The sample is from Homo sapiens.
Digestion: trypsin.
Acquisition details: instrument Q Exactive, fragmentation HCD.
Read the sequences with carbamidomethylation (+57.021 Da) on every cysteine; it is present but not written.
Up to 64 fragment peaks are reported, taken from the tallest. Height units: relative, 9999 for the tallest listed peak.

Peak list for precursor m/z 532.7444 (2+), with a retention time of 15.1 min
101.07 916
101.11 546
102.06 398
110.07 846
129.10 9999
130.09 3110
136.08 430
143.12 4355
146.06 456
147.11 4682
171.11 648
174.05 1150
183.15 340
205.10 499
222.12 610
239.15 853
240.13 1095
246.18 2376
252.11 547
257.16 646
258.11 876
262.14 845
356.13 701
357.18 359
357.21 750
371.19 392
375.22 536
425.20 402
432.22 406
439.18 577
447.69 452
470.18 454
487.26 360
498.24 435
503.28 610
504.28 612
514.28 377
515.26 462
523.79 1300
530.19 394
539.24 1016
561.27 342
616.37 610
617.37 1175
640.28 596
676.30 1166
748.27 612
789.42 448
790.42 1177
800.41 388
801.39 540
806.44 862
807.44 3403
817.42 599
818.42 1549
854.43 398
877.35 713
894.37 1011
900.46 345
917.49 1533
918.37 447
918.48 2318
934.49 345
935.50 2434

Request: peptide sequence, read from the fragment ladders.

From precursor m/z 532.7444 and charge 2+, the neutral mass comes to 1063.474 Da.

y ladder from the C-terminus, baseline water + proton = 19.018:
y1 147.11: +128.09 = K
y2 262.14: +115.03 = D
y3 425.20: +163.06 = Y
y4 539.24: +114.04 = N
y5 676.30: +137.06 = H
y? 894.37: +218.07 = a gap (could be A + M(+15.99), or M + S, in either order)
Remaining mass between the last y ion and MH+: 170.11 = a gap (could be A + V, or G + L/I, in either order)

The b series is read from the N-terminus and starts from a proton (1.007):
b2 171.11: +170.10 = a gap (could be A + V, or G + L/I, in either order)
b? 640.28: +469.17 = a gap of unknown composition
b? 918.37: +278.09 = a gap (could be D + Y, or F + M, or M + M(+15.99), in either order)
What remains between the final b ion and the whole peptide (MH+, less water)? 128.10 = K

Reading, N- to C-terminus: (170.10 Da)(218.07 Da)HNYDK (unresolved stretches are given as masses).

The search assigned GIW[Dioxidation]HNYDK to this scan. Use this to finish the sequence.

170.10 Da is GI, whose residues add up to 170.106.
218.07 Da is W[Dioxidation], whose residues add up to 218.069.
Its calculated mass is 1063.472 Da, and the precursor gives 1063.474.

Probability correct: 90%
Fragment matches:
| m/z | ion |
|---|---|
| 147.11 | y1 |
| 262.14 | y2 |
| 425.20 | y3 |
| 539.24 | y4 |
| 676.30 | y5 |
| 894.37 | y6 |
| 447.69 | y6^2+ |
| 171.11 | b2 |
| 640.28 | b5 |
| 918.37 | b7 |
| 129.10 | y1-18 |
| 130.09 | y1-17 |
| 877.35 | y6-17 |
| 439.18 | y6-17^2+ |
| 143.12 | a2 |
| 470.18 | int. W[Dioxidation]HN |
| 530.19 | int. HNYD |
| 101.11 | immonium K |
| 110.07 | immonium H |
| 136.08 | immonium Y |